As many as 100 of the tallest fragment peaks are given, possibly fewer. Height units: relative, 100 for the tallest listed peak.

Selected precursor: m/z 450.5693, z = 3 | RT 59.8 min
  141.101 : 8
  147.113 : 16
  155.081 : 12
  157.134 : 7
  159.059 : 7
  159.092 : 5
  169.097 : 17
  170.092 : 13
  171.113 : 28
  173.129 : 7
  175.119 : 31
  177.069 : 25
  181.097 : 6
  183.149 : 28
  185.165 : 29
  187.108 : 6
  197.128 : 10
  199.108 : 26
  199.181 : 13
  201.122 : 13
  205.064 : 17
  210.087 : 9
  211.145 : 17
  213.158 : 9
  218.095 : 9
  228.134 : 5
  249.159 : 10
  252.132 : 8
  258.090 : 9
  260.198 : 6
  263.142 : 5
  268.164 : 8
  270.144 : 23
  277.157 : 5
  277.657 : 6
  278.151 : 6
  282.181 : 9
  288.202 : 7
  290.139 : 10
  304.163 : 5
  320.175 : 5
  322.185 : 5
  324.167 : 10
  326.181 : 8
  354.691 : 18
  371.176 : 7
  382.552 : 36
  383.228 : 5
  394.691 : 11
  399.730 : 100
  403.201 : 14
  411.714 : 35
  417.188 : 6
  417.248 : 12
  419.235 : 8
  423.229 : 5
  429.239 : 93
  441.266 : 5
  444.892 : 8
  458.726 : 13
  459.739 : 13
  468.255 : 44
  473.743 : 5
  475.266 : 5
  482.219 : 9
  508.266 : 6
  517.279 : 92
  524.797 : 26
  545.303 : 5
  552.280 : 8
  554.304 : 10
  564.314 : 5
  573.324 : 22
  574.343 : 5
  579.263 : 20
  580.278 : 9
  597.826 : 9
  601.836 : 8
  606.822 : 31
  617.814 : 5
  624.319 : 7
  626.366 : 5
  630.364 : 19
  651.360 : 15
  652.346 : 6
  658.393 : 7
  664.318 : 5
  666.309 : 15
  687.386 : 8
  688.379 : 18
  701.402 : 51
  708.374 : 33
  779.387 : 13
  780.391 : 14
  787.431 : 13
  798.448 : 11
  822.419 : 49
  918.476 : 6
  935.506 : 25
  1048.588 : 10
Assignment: M[Oxidation]GPLINGPHLER
Reliability: 99%
Modified residues: oxidation on M1
Theoretical neutral mass: 1348.6922 Da
Error: -4.5 ppm
Explained intensity: 39%
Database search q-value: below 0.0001
Precursor neutral mass: 1348.686 Da
Residues the ladder does not order: none
Interpreted peaks:
175.119,y1+
177.069,a2+
205.064,b2+
268.164,int(GPL)
277.657,y4++
304.163,y2+
326.181,y5++
354.691,y6++
382.552,y10+++
403.201,y7-NH3++
411.714,y7++
417.248,y3+
429.239,prec-CH4SO+++
444.892,prec-NH3+++
458.726,b9-NH3++
459.739,y8-NH3++
468.255,y8++
524.797,y9++
554.304,y4+
564.314,y10-H2O++
573.324,y10++
601.836,y11++
624.319,b6-H2O+
651.360,y5+
708.374,y6+
822.419,y7+
918.476,y8-NH3+
935.506,y8+
1048.588,y9+

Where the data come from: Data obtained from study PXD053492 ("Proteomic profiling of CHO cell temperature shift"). Material from Cricetulus griseus was analysed. Sample details: strain: CHO-K1 (monoclonal antibody producing); material: cells; medium: SFM-II; treatment: 37 °C (no shift). enzyme=trypsin. MS2 spectra: HCD, acquired on Orbitrap Eclipse.